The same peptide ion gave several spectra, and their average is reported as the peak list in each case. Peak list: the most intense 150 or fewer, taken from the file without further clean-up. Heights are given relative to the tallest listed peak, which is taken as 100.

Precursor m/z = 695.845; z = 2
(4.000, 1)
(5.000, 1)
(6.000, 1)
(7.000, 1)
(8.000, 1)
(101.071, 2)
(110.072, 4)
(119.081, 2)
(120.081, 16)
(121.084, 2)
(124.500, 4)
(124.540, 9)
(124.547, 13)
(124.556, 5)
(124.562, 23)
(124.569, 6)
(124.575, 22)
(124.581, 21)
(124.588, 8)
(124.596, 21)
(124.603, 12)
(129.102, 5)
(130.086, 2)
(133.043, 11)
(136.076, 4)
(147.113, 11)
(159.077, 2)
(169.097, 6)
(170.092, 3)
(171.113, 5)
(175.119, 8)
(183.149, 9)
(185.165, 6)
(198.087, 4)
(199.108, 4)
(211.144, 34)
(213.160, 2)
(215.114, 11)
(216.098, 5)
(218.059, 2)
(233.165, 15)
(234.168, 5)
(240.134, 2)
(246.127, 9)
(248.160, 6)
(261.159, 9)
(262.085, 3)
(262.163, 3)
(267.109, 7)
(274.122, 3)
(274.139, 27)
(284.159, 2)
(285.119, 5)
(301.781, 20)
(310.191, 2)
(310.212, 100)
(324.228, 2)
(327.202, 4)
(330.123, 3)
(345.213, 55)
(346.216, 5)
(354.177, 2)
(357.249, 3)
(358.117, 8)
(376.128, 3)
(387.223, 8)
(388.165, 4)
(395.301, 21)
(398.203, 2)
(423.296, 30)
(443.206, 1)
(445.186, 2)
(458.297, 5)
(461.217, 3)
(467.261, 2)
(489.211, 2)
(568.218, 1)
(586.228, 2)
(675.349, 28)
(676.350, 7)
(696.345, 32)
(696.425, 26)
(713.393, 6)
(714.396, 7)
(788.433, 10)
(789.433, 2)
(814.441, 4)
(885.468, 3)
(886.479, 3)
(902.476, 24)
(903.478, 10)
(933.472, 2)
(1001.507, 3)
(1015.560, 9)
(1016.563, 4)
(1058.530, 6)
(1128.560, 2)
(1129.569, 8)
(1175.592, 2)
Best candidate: GGTC[Carbamidomethyl]INIGC[Carbamidomethyl]IPTK
Confidence in the match: 0.99
Alternatives: none in contention
Mods: carbamidomethylation on C4 and carbamidomethylation on C9; Theoretical neutral mass: 1389.6745 Da; Order not shown by the fragments: G1-T3, G8-C9
Peak identities:
* 147.11 = y1
* 248.16 = y2
* 345.21 = y3
* 458.30 = y4
* 675.35 = y6
* 788.43 = y7
* 902.48 = y8
* 1015.56 = y9
* 1175.59 = y10
* 216.10 = b3
* 376.13 = b4
* 489.21 = b5
* 129.10 = y1-H2O
* 130.09 = y1-NH3
* 327.20 = y3-H2O
* 198.09 = b3-H2O
* 358.12 = b4-H2O
* 586.23 = b6-NH3
* 461.22 = a5
* 388.17 = int(C[Carbamidomethyl]IN)
* 445.19 = int(NIGC[Carbamidomethyl])
* 133.04 = imm. C(cam)
* 346.22 = y3 isotope
* 676.35 = y6 isotope
* 789.43 = y7 isotope
* 903.48 = y8 isotope
* 1016.56 = y9 isotope

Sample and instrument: Sample origin: Escherichia coli. Ions fragmented via HCD.